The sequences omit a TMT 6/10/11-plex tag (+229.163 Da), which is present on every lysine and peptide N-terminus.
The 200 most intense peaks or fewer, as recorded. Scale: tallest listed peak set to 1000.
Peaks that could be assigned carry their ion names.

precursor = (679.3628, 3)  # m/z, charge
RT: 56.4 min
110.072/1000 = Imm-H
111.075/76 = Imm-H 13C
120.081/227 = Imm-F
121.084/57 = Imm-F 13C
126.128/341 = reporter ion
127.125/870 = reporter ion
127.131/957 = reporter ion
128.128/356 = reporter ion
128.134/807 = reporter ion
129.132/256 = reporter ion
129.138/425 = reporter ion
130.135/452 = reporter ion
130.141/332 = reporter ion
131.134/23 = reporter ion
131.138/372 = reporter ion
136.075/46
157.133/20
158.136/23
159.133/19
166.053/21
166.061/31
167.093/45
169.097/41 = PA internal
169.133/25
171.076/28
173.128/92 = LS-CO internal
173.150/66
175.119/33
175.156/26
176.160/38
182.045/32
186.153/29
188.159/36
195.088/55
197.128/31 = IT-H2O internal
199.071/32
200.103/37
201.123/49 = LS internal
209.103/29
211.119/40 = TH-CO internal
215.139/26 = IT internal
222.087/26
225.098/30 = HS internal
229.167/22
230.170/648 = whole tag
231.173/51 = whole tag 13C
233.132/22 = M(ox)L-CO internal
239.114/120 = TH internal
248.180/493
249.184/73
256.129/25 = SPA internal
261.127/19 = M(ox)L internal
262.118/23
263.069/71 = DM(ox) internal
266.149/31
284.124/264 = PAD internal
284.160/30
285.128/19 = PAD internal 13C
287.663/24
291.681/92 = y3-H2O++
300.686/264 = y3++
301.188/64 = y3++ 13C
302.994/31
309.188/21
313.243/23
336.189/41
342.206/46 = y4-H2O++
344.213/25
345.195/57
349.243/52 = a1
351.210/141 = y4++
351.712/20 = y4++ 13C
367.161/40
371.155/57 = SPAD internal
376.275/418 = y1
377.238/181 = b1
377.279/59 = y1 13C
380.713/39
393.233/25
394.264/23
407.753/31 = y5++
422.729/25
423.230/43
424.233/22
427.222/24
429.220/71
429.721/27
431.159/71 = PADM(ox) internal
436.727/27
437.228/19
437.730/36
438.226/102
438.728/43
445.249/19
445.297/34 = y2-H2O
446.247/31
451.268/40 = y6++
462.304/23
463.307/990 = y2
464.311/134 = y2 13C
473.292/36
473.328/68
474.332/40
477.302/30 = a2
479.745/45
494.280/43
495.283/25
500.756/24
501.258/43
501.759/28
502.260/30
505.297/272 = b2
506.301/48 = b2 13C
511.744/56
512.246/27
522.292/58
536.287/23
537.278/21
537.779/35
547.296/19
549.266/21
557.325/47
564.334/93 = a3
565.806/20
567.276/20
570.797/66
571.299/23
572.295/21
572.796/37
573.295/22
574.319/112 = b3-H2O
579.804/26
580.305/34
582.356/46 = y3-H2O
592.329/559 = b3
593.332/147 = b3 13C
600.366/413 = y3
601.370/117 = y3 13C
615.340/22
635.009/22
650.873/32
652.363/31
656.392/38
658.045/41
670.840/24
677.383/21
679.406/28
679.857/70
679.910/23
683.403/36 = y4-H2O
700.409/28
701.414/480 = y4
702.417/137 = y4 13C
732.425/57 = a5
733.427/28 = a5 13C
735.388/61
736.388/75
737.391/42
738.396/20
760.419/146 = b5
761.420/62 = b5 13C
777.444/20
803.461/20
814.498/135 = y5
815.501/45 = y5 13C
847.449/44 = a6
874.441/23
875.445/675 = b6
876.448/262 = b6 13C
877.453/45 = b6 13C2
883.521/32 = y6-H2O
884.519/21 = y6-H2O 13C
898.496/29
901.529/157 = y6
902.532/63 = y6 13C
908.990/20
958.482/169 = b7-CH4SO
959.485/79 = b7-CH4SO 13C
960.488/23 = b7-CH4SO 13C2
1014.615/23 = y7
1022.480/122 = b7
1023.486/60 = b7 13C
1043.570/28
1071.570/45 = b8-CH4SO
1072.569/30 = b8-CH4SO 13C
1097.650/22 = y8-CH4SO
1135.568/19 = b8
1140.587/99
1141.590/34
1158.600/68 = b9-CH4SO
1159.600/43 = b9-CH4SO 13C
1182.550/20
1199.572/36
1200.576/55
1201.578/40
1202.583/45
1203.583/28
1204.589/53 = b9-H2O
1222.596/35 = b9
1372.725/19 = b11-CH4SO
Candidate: FQSPADM(ox)LSITHSK (99%)
Modifications: oxidation on M7; Explained intensity: 79%; Bonds covered: 12 of 13; Protein: Nebulin (NEB, F6U1P4); Species: Equus caballus

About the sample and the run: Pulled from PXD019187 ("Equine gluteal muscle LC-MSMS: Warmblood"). The specimen is from Equus caballus. Cleaved with trypsin. The instrument used was Q Exactive HF.